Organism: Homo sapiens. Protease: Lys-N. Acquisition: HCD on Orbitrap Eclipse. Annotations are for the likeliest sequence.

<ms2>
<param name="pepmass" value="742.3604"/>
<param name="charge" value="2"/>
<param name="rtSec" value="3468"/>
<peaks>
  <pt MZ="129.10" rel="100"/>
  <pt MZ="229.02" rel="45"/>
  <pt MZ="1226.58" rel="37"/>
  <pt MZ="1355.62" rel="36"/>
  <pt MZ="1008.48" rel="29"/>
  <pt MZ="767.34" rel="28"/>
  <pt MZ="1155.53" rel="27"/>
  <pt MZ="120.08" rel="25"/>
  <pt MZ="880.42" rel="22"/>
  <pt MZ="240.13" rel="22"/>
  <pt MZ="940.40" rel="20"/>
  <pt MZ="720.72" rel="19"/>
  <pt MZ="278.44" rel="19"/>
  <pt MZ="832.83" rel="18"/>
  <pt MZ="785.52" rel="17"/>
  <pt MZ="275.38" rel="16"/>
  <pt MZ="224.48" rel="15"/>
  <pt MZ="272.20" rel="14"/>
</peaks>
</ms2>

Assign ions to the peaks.
120.08 (imm(F)), 240.13 (b2-H2O), 767.34 (y7), 880.42 (y8), 1008.48 (y9), 1155.53 (y10), 1226.58 (y11), 1355.62 (y12)

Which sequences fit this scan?
  KEAFQLFDRTGDG, almost certain